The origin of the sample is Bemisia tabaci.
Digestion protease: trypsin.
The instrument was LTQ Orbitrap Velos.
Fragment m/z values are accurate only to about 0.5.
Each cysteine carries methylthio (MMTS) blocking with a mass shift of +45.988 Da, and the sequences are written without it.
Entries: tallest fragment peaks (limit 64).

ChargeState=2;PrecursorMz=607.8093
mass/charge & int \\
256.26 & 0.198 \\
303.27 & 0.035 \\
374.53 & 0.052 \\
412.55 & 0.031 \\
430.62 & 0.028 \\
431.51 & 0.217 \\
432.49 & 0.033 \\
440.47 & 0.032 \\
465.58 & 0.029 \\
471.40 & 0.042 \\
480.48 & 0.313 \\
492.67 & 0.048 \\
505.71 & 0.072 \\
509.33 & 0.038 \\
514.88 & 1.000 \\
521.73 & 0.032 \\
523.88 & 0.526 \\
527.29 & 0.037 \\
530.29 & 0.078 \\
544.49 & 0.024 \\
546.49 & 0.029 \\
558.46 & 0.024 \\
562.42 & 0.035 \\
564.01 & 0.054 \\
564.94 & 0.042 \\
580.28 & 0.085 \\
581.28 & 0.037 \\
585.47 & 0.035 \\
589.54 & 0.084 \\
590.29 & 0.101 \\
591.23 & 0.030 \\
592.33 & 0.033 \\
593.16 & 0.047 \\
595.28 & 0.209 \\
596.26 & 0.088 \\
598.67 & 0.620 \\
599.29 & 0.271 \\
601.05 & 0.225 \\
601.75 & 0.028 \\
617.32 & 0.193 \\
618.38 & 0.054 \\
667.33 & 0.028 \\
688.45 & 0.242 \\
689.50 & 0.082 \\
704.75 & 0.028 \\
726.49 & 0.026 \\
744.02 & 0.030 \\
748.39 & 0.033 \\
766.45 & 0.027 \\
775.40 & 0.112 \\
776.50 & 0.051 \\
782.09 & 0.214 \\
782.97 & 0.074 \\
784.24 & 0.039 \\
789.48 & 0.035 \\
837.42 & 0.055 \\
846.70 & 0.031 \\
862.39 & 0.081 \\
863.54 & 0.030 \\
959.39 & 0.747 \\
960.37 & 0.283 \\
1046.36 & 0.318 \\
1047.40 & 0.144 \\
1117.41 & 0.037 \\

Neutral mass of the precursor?
1213.604 Da [(m/z − 1.00728) × 2].

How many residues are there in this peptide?
14 amino acid residues.

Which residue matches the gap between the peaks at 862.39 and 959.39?
The peaks are 97.00 apart, matching proline (P) with residue mass 97.05.

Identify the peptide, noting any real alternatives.
PASPSSASVGAAGR (0.99)

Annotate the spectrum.
256.26 [b3], 303.27 [y3], 431.51 [y5 or y10^2+], 480.48 [y11^2+], 509.33 [b6-H2O], 514.88 [y12-H2O^2+], 523.88 [y12^2+], 527.29 [b6], 530.29 [y6], 580.28 [b7-H2O], 581.28 [b7-H2O iso1], 598.67 [precursor-H2O^2+], 617.32 [y7], 618.38 [y7 iso1], 667.33 [b8-H2O], 688.45 [y8], 689.50 [y8 iso1], 766.45 [b9-H2O], 775.40 [y9], 776.50 [y9 iso1], 784.24 [b9], 862.39 [y10], 863.54 [y10 iso1], 959.39 [y11], 960.37 [y11 iso1], 1046.36 [y12], 1047.40 [y12 iso1], 1117.41 [y13]

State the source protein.
Protein transport protein Sec61 subunit beta (BEMITA_LOCUS11528, A0A9P0F5I3), residues 1 to 14.

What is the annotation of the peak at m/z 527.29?
The identity of the m/z 527.29 peak is b6: the first 6 residues (PASPSS), charge 1+.

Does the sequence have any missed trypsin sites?
Zero.

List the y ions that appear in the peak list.
y3, y6, y7, y8, y9, y10, y11, y12 and y13.